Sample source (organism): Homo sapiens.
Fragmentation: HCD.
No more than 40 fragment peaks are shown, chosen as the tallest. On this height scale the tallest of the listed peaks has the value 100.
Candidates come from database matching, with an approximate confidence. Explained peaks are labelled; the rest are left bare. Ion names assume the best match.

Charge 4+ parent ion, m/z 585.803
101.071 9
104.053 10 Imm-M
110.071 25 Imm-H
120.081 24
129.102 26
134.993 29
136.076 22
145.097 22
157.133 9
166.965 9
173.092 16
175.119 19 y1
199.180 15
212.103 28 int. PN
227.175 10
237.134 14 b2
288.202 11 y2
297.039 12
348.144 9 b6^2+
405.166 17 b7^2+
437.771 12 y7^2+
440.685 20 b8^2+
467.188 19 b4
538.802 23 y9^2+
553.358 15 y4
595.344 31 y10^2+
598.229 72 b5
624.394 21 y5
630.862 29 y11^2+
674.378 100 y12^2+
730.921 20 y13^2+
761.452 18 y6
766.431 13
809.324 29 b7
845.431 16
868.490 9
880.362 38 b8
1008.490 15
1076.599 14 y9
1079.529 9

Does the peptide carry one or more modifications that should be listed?
None to report.

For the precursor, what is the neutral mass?
2339.183 Da, from (m/z − 1.00728) × 4.

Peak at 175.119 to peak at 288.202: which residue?
A difference of 113.083 is observed; it matches leucine or isoleucine (L/I), residue mass 113.084.

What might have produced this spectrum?
  HVDDMPNALSALSDLHAHKLR: 0.99

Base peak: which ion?
What appears at m/z 674.378 is y12^2+, namely the last 12 residues (SALSDLHAHKLR), charge 2+.

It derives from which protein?
Hemoglobin subunit alpha (HBA1, P69905), residues 73 to 93.